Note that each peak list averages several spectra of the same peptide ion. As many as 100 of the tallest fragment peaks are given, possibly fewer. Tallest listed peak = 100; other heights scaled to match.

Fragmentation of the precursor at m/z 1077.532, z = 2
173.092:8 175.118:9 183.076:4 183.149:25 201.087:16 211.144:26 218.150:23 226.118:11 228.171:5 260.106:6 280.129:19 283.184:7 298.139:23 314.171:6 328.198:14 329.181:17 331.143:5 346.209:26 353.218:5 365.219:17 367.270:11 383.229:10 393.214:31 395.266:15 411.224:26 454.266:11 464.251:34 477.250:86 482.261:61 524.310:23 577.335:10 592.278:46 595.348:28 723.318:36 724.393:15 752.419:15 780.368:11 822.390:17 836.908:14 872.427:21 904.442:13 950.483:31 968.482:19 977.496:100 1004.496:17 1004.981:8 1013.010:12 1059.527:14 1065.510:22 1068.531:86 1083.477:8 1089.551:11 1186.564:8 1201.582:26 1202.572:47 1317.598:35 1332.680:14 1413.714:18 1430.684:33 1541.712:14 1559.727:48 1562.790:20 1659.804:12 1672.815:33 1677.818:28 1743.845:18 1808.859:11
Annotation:
y2 +AK: 218.15
y3 +Q: 346.21
y4 +M: 477.25
y5 +N[Deamidated]: 592.28
y6 +M: 723.32
y7 +V: 822.39
y8 +K: 950.48
y9 +D: 1065.51
y10 +H: 1202.57
y11 +D: 1317.60
y12 +L: 1430.68
y13 +E: 1559.73
y13²⁺: 780.37
y14 +I: 1672.82
y14²⁺: 836.91
y15 +A: 1743.85
y15²⁺: 872.43
y17²⁺ +PL: 977.50
y18²⁺ +A: 1013.01
b2 +EA: 201.09
b3 +P: 298.14
b4 +L: 411.22
b5 +A: 482.26
b6 +I: 595.35
b7 +E: 724.39
b10 +LDH: 1089.55
b12 +DK: 1332.68
b14 +VM: 1562.79
b15 +N[Deamidated]: 1677.82
b16 +M: 1808.86
b18²⁺ +QA: 1004.50
y3-H2O: 328.20
y3-NH3: 329.18
y13-H2O: 1541.71
y17-H2O²⁺: 968.48
b2-H2O: 183.08
b3-H2O: 280.13
b4-H2O: 393.21
b5-H2O: 464.25
b6-H2O: 577.34
b11-H2O: 1186.56
b15-H2O: 1659.80
a2: 173.09
a4: 383.23
a5: 454.27
precursor-H2O²⁺: 1068.53
internal PL-CO: 183.15
internal PL: 211.14
internal KV: 228.17
internal MQ: 260.11
internal AIE: 314.17
internal MQA: 331.14
internal APLA: 353.22
internal PLAI: 395.27
internal PLAIE: 524.31
b18²⁺ M+1: 1004.98
Assignment: EAPLAIELDHDKVMN[Deamidated]MQAK
Posterior probability: 0.99
Alternative assignments: none
Formula: C92H152N24O31S2; Share of listed intensity explained: 90%; Backbone bonds with an ion: 18 of 18; Protein: Large ribosomal subunit protein bL25 (rplY, P68919); Location: 35-53; Residues the ladder does not order: none

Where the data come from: Species: Escherichia coli. Peptide fragmentation: HCD.